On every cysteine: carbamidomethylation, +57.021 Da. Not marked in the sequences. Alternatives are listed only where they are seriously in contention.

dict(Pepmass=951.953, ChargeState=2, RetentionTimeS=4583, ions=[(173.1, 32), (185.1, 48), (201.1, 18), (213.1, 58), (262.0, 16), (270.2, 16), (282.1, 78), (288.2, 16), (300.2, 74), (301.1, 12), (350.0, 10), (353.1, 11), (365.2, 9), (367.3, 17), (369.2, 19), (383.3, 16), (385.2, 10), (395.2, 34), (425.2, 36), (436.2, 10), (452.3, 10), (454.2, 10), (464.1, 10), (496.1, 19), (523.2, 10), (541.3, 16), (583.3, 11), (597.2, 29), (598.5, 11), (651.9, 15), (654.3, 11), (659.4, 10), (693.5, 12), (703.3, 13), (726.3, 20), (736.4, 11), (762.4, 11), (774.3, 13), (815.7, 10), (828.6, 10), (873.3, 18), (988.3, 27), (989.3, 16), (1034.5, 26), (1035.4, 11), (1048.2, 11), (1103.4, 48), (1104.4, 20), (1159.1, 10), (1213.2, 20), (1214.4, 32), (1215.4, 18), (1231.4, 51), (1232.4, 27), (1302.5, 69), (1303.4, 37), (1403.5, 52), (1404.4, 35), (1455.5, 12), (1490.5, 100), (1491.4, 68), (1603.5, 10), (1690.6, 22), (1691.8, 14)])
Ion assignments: 262.0 [y2 +DK] | 425.2 [y3 +Y] | 496.1 [y4 +A] | 597.2 [y5 +T] | 726.3 [y6 +E] | 873.3 [y7 +F] | 988.3 [y8 +D] | 1103.4 [y9 +D] | 1231.4 [y10 +Q] | 1302.5 [y11 +A] | 651.9 [y11++] | 1403.5 [y12 +T] | 1490.5 [y13 +S] | 1603.5 [y14 +I] | 1690.6 [y15 +S] | 213.1 [b2 +VL] | 300.2 [b3 +S] | 1214.4 [y10-NH3] | 282.1 [b3-H2O] | 395.2 [b4-H2O] | 583.3 [b6-H2O] | 654.3 [b7-H2O] | 185.1 [a2] | 385.2 [a4] | 989.3 [y8 isotope] | 1104.4 [y9 isotope] | 1215.4 [y10-NH3 isotope] | 1232.4 [y10 isotope] | 1303.4 [y11 isotope] | 1404.4 [y12 isotope] | 1491.4 [y13 isotope] | 1691.8 [y15 isotope]
Sequences that fit:
  VLSISTAQDDFETAYDK	99%
Elemental formula: C83H127N19O32
Matched intensity: 72%
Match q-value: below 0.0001
Precursor neutral mass: 1901.891 Da

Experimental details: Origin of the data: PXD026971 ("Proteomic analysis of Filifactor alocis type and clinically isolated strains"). Sampled organism(s): Filifactor alocis. Experimental condition: material: cells; medium: fastidious anaerobe agar; time: 3 days; extract: tryptic digest (PreOmics iST). The protease used was trypsin. The instrument was Orbitrap Fusion, and the fragmentation method was HCD. Expect fragment mass errors of up to 0.5 m/z.